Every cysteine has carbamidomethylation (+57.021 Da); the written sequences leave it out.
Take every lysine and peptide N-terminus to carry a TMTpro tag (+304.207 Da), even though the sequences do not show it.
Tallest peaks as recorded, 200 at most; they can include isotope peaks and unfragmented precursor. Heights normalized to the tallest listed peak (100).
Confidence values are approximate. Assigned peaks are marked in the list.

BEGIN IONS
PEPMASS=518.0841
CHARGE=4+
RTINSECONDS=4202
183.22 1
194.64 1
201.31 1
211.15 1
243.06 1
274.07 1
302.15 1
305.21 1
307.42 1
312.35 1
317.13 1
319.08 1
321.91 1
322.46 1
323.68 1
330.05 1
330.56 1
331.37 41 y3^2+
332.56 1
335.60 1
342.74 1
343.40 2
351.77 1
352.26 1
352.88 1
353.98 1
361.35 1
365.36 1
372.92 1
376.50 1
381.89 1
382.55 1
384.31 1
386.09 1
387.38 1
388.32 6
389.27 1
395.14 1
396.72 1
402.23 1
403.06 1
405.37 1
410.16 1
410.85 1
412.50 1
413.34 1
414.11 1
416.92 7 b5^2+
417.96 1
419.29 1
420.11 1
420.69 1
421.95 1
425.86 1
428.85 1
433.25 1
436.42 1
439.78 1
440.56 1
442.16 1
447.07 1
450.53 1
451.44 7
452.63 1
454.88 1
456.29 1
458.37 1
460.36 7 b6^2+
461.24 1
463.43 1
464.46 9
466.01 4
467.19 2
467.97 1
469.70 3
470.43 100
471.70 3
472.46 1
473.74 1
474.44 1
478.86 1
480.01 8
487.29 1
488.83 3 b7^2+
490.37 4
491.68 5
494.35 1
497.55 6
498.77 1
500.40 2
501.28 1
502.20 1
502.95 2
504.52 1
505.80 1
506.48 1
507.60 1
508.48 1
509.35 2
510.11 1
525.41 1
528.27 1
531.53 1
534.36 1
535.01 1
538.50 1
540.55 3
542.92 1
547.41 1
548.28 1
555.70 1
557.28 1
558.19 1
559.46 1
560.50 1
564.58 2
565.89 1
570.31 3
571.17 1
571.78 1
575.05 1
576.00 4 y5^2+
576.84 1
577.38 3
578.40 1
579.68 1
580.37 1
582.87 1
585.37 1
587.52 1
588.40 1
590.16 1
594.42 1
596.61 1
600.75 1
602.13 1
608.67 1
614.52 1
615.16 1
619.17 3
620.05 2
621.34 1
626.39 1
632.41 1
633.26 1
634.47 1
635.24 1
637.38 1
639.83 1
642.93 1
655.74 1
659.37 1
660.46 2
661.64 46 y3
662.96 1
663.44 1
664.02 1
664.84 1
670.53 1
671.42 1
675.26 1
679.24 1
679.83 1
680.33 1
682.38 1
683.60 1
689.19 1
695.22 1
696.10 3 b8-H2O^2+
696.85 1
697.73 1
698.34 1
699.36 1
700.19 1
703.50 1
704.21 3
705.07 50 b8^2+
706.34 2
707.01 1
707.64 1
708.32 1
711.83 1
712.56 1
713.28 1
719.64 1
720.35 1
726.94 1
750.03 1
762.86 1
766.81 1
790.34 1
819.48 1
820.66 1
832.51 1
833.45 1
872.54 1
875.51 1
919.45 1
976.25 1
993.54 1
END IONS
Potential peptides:
1) IITAESGKPLK (confidence 0.99)
Modified residues: only the fixed ones | Formula: C76[13C]21H168N16[15N]6O25 | Bonds covered: 4 of 10 | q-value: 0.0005 | Protein match: Succinate-semialdehyde dehydrogenase, mitochondrial (Aldh5a1, Q8BWF0)

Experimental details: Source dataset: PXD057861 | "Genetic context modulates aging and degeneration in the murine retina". Organism of origin: Mus musculus. Experimental condition: material: retina; mixed conditions: nine mouse strains at 4, 12 and 18 months, both sexes, plus pooled carrier channel. Enzyme used for proteolysis: trypsin. Peptides were fragmented with CID and the spectra were recorded on Orbitrap Eclipse. Expect fragment mass errors of up to 0.5 m/z.